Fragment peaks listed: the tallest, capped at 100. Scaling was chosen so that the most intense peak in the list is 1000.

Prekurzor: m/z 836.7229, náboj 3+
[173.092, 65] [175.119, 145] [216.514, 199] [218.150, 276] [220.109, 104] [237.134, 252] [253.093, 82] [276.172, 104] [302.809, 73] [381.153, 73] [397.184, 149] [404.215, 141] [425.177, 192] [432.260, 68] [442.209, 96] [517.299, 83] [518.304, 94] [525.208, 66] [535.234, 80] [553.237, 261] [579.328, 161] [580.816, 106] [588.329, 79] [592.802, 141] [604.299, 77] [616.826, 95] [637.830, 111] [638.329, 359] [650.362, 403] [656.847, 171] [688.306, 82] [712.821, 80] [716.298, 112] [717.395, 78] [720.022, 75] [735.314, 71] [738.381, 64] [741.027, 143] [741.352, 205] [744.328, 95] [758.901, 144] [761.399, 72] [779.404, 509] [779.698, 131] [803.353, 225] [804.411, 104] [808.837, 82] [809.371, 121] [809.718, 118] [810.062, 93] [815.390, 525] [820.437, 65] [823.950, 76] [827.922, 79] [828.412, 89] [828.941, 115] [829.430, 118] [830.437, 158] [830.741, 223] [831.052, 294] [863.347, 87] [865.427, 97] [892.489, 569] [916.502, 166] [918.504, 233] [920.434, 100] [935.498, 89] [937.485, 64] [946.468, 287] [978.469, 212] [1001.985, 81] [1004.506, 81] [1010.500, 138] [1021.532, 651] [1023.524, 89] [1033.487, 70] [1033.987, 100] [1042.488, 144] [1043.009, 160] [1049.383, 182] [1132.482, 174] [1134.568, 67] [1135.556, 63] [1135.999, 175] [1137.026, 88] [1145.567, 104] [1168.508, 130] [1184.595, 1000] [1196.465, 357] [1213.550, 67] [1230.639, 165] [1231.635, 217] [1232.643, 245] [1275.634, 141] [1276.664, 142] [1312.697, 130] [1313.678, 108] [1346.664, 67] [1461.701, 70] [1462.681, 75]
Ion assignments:
y1 +R	175.119
y3 +KE	432.260
y4 +F	579.328
y5 +A	650.362
y6 +E	779.404
y7 +L	892.489
y8 +E	1021.532
y9 +Y	1184.595
y9^2	592.802
y10 +K	1312.697
y10^2	656.847
y12^2 +GF	758.901
y15^2 +YM[+15.9949]E	978.469
y16^2 +Q	1042.488
b2 +TA	173.092
b4 +DH	425.177
b5 +Q	553.237
b6 +Y	716.298
b7 +M[+15.9949]	863.347
b9 +EG	1049.383
b9^2	525.208
b10 +F	1196.465
b12^2 +KY	744.328
b13^2 +E	808.837
y6-18	761.399
y8-17	1004.506
y15-64^2	946.468
y16-64^2	1010.500
y16-18^2	1033.487
y16-17^2	1033.987
b5-18	535.234
b12-18^2	735.314
a4	397.184
a6	688.306
p-64^3	815.390
p-17^3	831.052
DH internal	253.093
FK internal	276.172
DHQ internal	381.153
Putative peptide: TADHQYM[+15.9949]EGFKYELEAFKER, probability 99%
Molecular formula: C112H162N28O36S
Cleavages seen: 16 of 19
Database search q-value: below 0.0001
Protein match: Hsp90 co-chaperone Cdc37 (Cdc37, Q61081)
Residues: 244-263
Stretches of unproven order: T1-A2, D3-H4, K18-E19

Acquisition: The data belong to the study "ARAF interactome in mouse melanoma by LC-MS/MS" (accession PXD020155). The biological source of the sample is Mus musculus. The sample: strain: NRAS-mutated mouse melanoma cells; material: cultured melanoma cells; medium: HAM F-12 with 10% fetal bovine serum; extract: anti-ARAF immunoprecipitation, on-bead tryptic digest. Digestion enzyme: trypsin. How were the spectra acquired? On Q Exactive HF-X, using HCD.